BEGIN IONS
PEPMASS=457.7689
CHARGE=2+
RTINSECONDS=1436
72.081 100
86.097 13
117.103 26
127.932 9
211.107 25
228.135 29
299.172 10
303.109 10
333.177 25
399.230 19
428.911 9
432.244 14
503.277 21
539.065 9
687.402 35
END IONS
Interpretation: VQALAVGEK
Confidence in the match: 0.99
PTMs: none
Calculated mass: 913.5233 Da
Precursor mass error: -0.0 ppm
Intensity explained: 82%
Bonds covered: 5 of 8
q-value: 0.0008
Source protein: Retention module-containing protein (O9570_31000, A0A9X3L4W4)
Position in protein: 358-366
Species: Alcaligenes xylosoxydans
Measured neutral mass: 913.523 Da
Order taken from the database: V1-Q2, G7-K9
Peak labels:
  72.081 immonium V
  86.097 immonium L/I
  211.107 b2-NH3
  228.135 b2
  299.172 b3
  333.177 y3
  399.230 y8-H2O^2
  432.244 y4
  503.277 y5
  687.402 y7

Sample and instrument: Organisms in this study: Pseudomonas aeruginosa and Achromobacter xylosoxidans. Digestion enzyme: trypsin. The instrument used was Q Exactive HF.